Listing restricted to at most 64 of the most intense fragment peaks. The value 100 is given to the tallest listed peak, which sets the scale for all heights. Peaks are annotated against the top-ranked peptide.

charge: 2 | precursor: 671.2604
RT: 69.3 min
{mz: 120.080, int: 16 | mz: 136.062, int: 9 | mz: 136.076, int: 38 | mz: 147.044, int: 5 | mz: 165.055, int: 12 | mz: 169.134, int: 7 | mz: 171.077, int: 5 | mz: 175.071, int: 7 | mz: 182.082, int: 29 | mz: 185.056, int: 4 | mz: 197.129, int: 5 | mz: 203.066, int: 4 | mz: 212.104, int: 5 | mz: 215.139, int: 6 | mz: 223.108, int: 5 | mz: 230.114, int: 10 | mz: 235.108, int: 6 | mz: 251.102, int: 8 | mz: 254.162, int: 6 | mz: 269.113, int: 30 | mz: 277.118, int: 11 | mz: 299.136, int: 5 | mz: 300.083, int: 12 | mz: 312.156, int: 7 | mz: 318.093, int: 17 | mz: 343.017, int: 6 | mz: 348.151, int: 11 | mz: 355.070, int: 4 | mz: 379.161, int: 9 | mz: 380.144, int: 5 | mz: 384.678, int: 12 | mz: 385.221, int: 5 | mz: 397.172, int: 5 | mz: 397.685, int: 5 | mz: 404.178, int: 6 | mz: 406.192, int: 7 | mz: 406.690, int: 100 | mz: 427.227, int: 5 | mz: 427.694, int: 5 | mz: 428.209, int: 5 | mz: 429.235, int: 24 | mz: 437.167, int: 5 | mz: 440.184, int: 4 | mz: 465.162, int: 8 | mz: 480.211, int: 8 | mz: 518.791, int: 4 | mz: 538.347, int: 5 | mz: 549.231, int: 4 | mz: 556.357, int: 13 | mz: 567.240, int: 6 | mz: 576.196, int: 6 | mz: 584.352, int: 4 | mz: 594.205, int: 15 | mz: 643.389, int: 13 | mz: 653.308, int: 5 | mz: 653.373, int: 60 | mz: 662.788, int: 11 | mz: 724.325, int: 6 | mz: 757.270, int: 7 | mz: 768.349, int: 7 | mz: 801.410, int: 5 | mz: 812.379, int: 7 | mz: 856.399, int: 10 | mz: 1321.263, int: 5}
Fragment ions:
* 120.080 = imm(F)
* 136.076 = imm(Y)
* 175.071 = a2
* 182.082 = y1
* 185.056 = b2-H2O
* 203.066 = b2
* 251.102 = y2-H2O
* 269.113 = y2
* 300.083 = b3-H2O
* 318.093 = b3
* 379.161 = y3-H2O
* 380.144 = y3-NH3
* 397.172 = y3
* 404.178 = int STQS
* 437.167 = a4
* 440.184 = int FEY
* 465.162 = b4
* 480.211 = y4-H2O
* 567.240 = y5-H2O
* 576.196 = b5-H2O
* 594.205 = b5
* 757.270 = b6
Best match: DSDFEYSTQSY
Probability correct: 99%
Elemental formula: C58H76N12O25; Error: +1.3 ppm; Explained intensity: 35%; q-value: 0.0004

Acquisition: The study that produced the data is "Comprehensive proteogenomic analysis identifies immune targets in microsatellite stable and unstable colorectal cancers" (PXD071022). Sample species: Homo sapiens. Sample details: material: primary tumor tissue (colon); clinical group: colorectal adenocarcinoma; extract: HLA class I peptides (W6/32 immunoprecipitation). No digest: the peptides were measured without adding a protease. Mass spectrometer used: Orbitrap Ascend.